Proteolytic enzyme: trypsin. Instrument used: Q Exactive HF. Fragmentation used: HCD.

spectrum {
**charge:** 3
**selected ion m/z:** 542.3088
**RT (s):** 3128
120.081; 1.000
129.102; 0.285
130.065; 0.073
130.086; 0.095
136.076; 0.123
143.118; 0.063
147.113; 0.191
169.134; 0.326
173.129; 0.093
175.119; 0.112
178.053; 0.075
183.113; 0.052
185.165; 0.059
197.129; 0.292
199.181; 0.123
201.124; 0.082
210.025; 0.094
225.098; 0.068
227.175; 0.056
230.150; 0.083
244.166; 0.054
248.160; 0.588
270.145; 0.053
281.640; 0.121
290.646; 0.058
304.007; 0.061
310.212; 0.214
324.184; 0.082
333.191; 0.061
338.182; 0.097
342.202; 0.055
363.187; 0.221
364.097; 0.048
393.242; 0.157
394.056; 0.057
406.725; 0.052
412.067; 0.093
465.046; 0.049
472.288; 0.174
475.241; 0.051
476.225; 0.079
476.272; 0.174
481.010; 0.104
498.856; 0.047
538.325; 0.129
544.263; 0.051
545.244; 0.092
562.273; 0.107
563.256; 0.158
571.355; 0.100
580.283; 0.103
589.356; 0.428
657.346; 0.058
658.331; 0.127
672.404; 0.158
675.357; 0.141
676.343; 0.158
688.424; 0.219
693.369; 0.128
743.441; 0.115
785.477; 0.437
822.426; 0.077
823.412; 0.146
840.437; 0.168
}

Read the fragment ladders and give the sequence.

Precursor m/z 542.3088, charge 3+, neutral mass 1623.905 Da.

y series, read from the C-terminus, beginning at water plus a proton (19.018):
y1 147.113: +128.095 = K
y2 248.160: +101.047 = T
y3 363.187: +115.027 = D
y4 476.272: +113.085 = L/I
y5 589.356: +113.084 = L/I
y6 688.424: +99.068 = V
y7 785.477: +97.053 = P
Subtract the last y ion from the whole peptide (MH+): 839.43 = an unresolved gap

With a proton (1.007) as the starting point, the b ladder from the N-terminus reads:
b 580.283: +579.276 = an unresolved gap
b 693.369: +113.086 = L/I
b 840.437: +147.068 = F

Sequence with mass gaps: <579.276>LFPVLLDTK. Any L could be I.

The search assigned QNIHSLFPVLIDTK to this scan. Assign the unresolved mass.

Gap 579.276 -> QNIHS (579.277)
The whole peptide comes to 1623.898 Da, against 1623.905 measured.

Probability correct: 0.99
Labelled peaks: 147.11 y1, 248.16 y2, 363.19 y3, 476.27 y4, 589.36 y5, 688.42 y6, 785.48 y7, 393.24 y7(2+), 580.28 b5, 290.65 b5(2+), 693.37 b6, 840.44 b7, 129.10 y1-H2O, 130.09 y1-NH3, 230.15 y2-H2O, 225.10 b2-H2O, 338.18 b3-H2O, 475.24 b4-H2O, 476.23 b4-NH3, 562.27 b5-H2O, 563.26 b5-NH3, 281.64 b5-H2O(2+), 675.36 b6-H2O, 676.34 b6-NH3, 822.43 b7-H2O, 823.41 b7-NH3, 169.13 internal-PV-CO, 173.13 internal-SL-CO, 183.11 internal-SL-H2O, 197.13 internal-PV, 199.18 internal-LI-CO, 201.12 internal-SL, 227.18 internal-LI, 310.21 internal-PVL, 342.20 internal-LID, 538.33 internal-PVLID, 120.08 imm F